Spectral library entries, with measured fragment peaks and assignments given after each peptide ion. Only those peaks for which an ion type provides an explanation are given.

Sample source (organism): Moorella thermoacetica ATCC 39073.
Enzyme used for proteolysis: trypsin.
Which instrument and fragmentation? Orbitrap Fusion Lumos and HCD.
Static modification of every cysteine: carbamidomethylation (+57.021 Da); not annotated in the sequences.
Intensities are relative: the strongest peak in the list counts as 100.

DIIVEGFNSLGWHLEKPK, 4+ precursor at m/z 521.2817
120.0811 | 98 "immonium F"
129.1026 | 13 "y(1)-H2O"
147.1128 | 10 "y(1)"
159.0918 | 11 "immonium W"
185.1652 | 33 "IV-CO internal"
201.1236 | 100 "a(2)"
213.1595 | 15 "IV internal"
227.1758 | 7 "II internal"
229.1183 | 39 "b(2)"
240.1337 | 12 "EK-H2O internal"
244.1654 | 23 "y(2)"
258.1448 | 46 "EK internal"
262.1187 | 8 "FN internal"
286.1407 | 9 "VEG internal"
342.2029 | 22 "b(3)"
376.2290 | 10 "y(6)^2"
441.2724 | 7 "b(4)"
497.7782 | 37 "y(8)^2"
501.3014 | 11 "y(4)"
554.3192 | 21 "y(9)^2"
597.8376 | 26 "y(10)^2"
614.3896 | 13 "y(5)"
646.3493 | 19 "y(11)-NH3^2"
654.8578 | 28 "y(11)^2"
748.3952 | 14 "y(13)-NH3^2"
751.4455 | 15 "y(6)"
756.9030 | 22 "y(13)^2"
812.4162 | 18 "y(14)-H2O^2"
821.4244 | 42 "y(14)^2"
870.9564 | 8 "y(15)^2"
994.5471 | 21 "y(8)"
ID confidence: 0.99

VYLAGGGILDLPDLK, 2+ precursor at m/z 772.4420
129.1024 | 21 "y(1)-H2O"
136.0759 | 71 "immonium Y"
147.1133 | 15 "y(1)"
157.1335 | 10 "LA-CO internal"
185.1289 | 10 "LA internal"
213.0867 | 15 "PD internal"
228.1344 | 13 "GGI internal"
229.1188 | 10 "LD internal"
235.1444 | 96 "a(2)"
242.1506 | 11 "LAG internal"
249.1605 | 14 "YL-CO internal"
260.1973 | 34 "y(2)"
263.1393 | 100 "b(2)"
277.1550 | 13 "YL internal"
326.1716 | 15 "DLP internal"
376.2253 | 28 "b(3)"
399.2266 | 12 "GILD internal"
472.2768 | 95 "y(4)"
585.3622 | 38 "y(5)"
700.3892 | 19 "y(6)"
813.4747 | 33 "y(7)"
1040.5913 | 17 "y(10)"
1097.6237 | 49 "y(11)"
1168.6598 | 39 "y(12)"
ID confidence: 0.99

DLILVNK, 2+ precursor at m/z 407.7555
129.1026 | 18 "y(1)-H2O"
130.0867 | 8 "y(1)-NH3"
147.1131 | 16 "y(1)"
201.1236 | 100 "a(2)"
229.1185 | 19 "b(2)"
243.1461 | 4 "y(2)-H2O"
244.1292 | 8 "y(2)-NH3"
261.1561 | 41 "y(2)"
326.2443 | 2 "ILV internal"
327.2045 | 3 "LVN internal"
342.2059 | 3 "b(3)"
343.1975 | 3 "y(3)-NH3"
360.2245 | 25 "y(3)"
473.3085 | 33 "y(4)"
586.3928 | 30 "y(5)"
ID confidence: 0.98

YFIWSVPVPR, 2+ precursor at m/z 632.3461
120.0812 | 15 "immonium F"
136.0760 | 35 "immonium Y"
158.0928 | 1 "y(1)-NH3"
159.0919 | 8 "immonium W"
169.1332 | 2 "VP-CO internal"
175.1194 | 6 "y(1)"
197.1282 | 2 "VP internal"
233.1650 | 5 "FI-CO internal"
255.1454 | 13 "y(2)-NH3"
256.1081 | 2 "WS-H2O internal"
261.1587 | 2 "FI internal"
272.1736 | 17 "y(2)"
274.1190 | 1 "WS internal"
283.1444 | 76 "a(2)"
300.1712 | 7 "IW internal"
311.1393 | 66 "b(2)"
369.1946 | 3 "IWS-H2O internal"
371.2408 | 2 "y(3)"
387.2005 | 3 "IWS internal"
424.2223 | 8 "b(3)"
451.2705 | 4 "y(4)-NH3"
468.2939 | 57 "y(4)"
567.3635 | 17 "y(5)"
610.3026 | 2 "b(4)"
654.3944 | 68 "y(6)"
822.4633 | 3 "y(7)-H2O"
823.4500 | 3 "y(7)-NH3"
840.4733 | 100 "y(7)"
953.5575 | 43 "y(8)"
1100.6183 | 4 "y(9)"
ID confidence: 0.99

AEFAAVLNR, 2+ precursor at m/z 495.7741
120.0811 | 46 "immonium F"
173.0923 | 47 "a(2)"
175.1193 | 17 "y(1)"
191.1180 | 18 "FA-CO internal"
201.0871 | 49 "b(2)"
219.1130 | 17 "FA internal"
272.1346 | 7 "y(2)-NH3"
289.1624 | 8 "y(2)"
290.1501 | 11 "FAA internal"
330.1454 | 6 "b(3)-H2O"
348.1557 | 19 "b(3)"
385.2197 | 5 "y(3)-NH3"
402.2468 | 31 "y(3)"
419.1940 | 6 "b(4)"
501.3149 | 42 "y(4)"
572.3543 | 99 "y(5)"
643.3893 | 84 "y(6)"
790.4570 | 100 "y(7)"
ID confidence: 0.99